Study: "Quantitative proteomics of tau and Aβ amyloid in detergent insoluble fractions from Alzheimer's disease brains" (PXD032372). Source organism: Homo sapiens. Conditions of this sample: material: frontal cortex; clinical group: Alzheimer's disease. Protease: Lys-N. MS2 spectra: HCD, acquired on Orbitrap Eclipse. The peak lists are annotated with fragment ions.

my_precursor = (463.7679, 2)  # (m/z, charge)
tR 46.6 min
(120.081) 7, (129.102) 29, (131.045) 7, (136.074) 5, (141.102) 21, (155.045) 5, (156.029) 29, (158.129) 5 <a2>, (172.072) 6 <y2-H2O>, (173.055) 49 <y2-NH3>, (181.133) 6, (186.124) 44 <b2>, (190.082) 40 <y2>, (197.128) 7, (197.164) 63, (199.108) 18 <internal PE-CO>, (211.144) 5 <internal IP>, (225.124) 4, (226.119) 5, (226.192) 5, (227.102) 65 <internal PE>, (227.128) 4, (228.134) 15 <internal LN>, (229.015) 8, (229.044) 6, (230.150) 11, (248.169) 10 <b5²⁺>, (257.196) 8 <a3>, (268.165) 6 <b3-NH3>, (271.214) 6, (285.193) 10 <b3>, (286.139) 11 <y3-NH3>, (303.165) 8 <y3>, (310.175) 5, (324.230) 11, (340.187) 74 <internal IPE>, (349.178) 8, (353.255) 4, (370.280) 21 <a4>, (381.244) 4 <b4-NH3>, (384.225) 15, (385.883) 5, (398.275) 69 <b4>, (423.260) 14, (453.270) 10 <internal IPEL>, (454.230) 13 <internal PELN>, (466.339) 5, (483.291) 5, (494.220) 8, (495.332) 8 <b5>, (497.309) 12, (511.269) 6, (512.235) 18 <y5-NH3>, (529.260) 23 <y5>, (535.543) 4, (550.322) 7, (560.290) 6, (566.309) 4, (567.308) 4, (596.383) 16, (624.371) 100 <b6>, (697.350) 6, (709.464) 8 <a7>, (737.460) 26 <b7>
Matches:
* GKVIPELNG, 80%
* [Carbamidomethyl]-KVIPELNG, 10%
The fragments do not clearly separate these candidates.
Neutral mass: 925.521 Da